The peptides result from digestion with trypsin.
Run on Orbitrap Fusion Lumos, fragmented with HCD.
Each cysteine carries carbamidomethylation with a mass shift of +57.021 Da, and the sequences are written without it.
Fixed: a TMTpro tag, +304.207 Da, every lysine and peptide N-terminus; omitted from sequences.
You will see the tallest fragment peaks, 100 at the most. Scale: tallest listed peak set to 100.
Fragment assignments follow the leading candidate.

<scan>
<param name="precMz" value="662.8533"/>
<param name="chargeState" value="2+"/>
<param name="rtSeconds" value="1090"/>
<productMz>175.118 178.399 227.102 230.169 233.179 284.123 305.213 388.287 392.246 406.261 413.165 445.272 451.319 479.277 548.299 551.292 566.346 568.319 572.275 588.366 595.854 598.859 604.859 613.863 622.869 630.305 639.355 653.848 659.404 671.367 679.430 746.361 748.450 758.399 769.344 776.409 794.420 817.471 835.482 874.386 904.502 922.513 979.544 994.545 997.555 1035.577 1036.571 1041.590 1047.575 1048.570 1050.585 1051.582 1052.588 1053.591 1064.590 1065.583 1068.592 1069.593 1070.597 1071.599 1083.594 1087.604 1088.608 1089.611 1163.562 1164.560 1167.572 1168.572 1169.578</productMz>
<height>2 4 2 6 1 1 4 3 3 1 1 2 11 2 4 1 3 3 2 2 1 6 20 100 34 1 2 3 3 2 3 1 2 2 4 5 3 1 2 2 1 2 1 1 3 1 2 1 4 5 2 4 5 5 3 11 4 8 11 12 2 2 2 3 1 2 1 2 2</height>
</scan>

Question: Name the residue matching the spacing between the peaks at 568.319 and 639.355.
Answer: That is a gap of 71.036, so it matches alanine (A) (residue mass 71.037).

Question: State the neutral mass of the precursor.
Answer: The m/z less the proton mass (1.00728), all multiplied by 2, is 1323.692 Da.

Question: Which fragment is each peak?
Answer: 175.118 is y1; 305.213 is intact tag; 406.261 is b1; 551.292 is y5-NH3; 568.319 is y5; 588.366 is b3-H3PO4; 613.863 is prec-H3PO4^2; 639.355 is y6; 653.848 is prec-H2O^2; 659.404 is b4-H3PO4; 1052.588 is b8-H3PO4; 1053.591 is b8-H3PO4 13C

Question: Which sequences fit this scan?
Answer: TLS(+79.97)APPAQR - probable

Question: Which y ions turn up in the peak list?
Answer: y1, y5 and y6.

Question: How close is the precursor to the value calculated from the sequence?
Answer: The calculated m/z equals 662.8509; accordingly, the error equals +3.6 ppm.

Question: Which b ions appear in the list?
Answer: b1.